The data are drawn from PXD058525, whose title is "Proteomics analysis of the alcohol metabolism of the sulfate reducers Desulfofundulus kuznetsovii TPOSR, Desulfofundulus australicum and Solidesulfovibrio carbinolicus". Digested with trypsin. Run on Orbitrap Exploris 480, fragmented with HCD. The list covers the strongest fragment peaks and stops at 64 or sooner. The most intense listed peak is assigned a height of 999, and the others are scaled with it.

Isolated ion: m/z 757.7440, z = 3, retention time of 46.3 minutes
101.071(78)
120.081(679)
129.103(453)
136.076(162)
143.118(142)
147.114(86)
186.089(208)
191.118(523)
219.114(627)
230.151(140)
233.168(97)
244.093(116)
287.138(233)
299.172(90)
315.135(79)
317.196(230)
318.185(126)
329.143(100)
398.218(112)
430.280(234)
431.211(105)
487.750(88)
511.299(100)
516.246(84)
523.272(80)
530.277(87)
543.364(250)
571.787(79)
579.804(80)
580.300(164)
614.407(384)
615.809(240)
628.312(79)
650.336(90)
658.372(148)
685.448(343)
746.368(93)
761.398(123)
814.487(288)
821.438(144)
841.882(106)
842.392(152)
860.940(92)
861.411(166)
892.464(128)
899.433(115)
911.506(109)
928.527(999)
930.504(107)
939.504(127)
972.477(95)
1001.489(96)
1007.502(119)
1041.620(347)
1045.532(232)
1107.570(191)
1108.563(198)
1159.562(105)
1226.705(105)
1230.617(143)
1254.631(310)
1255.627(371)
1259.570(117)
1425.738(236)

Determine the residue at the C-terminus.
Arginine, written R.

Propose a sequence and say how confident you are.
KTPGFSGADLANAINEAALLAAR [0.99]

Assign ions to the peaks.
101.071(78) ?
120.081(679) imm(F)
129.103(453) ?
136.076(162) ?
143.118(142) ?
147.114(86) ?
186.089(208) int AN
191.118(523) ?
219.114(627) ?
230.151(140) b_2
233.168(97) ?
244.093(116) int NE
287.138(233) ?
299.172(90) int LAN
315.135(79) int NEA
317.196(230) y_3
318.185(126) ?
329.143(100) ?
398.218(112) ?
430.280(234) y_4
431.211(105) b_9^2
487.750(88) b_10^2
511.299(100) ?
516.246(84) ?
523.272(80) b_11^2
530.277(87) ?
543.364(250) y_5
571.787(79) b_12-NH3^2
579.804(80) ?
580.300(164) b_12^2
614.407(384) y_6
615.809(240) b_13^2
628.312(79) ?
650.336(90) ?
658.372(148) ?
685.448(343) y_7
746.368(93) ?
761.398(123) ?
814.487(288) y_8
821.438(144) ?
841.882(106) ?
842.392(152) ?
860.940(92) ?
861.411(166) b_9
892.464(128) ?
899.433(115) ?
911.506(109) y_9-NH3
928.527(999) y_9
930.504(107) ?
939.504(127) ?
972.477(95) ?
1001.489(96) ?
1007.502(119) ?
1041.620(347) y_10
1045.532(232) b_11
1107.570(191) ?
1108.563(198) ?
1159.562(105) b_12
1226.705(105) y_12
1230.617(143) b_13
1254.631(310) ?
1255.627(371) ?
1259.570(117) ?
1425.738(236) ?
Likely co-fragmented peptide: AFVETGQLGIFTNAYFLGGHK (3+), giving y_1 = 147.114 | b_2 = 219.114 | b_3 = 318.185 | y_4 = 398.218 | y_5 = 511.299 | y_6 = 658.372 | y_7 = 821.438 | y_10 = 1107.570 | y_11 = 1254.631